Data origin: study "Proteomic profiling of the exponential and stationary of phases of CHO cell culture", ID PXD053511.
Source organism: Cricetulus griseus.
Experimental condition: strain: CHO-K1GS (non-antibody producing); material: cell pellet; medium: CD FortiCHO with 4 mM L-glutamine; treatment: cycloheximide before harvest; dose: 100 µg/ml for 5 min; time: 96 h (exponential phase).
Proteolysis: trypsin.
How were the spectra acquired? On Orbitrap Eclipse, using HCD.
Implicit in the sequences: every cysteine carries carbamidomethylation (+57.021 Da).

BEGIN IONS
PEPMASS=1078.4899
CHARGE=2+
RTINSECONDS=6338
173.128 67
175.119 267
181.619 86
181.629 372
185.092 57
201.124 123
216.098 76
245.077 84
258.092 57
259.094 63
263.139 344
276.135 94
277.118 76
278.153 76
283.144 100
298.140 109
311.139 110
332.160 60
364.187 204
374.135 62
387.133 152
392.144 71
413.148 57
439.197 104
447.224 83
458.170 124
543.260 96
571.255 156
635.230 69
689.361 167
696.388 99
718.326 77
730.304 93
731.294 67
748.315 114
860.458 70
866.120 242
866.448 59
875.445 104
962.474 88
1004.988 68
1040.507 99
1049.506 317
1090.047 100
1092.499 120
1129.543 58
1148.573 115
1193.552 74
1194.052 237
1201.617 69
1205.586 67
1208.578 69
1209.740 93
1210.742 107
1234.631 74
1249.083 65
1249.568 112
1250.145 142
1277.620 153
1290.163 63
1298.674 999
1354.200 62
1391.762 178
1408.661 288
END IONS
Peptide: EDFENIMEVSSWGGKPSPF - very strong
Chemical formula: C97H138N22O32S
Calculated mass: 2154.9568 Da
Mass error: +3.9 ppm
Explained intensity: 27%
Backbone bonds with an ion: 12 of 18
Precursor neutral mass: 2154.965 Da
Stretches of unproven order: E1-D2, E4-N5, G13-K15, P16-S17, P18-F19
Fragment matches:
m/z 263.139: y2
m/z 447.224: y4
m/z 689.361: y7
m/z 875.445: y8
m/z 962.474: y9
m/z 1049.506: y10
m/z 1148.573: y11
m/z 1277.620: y12
m/z 1408.661: y13
m/z 245.077: b2
m/z 392.144: b3
m/z 635.230: b5
m/z 748.315: b6
m/z 332.160: y3-H2O
m/z 374.135: b3-H2O
m/z 730.304: b6-H2O
m/z 731.294: b6-NH3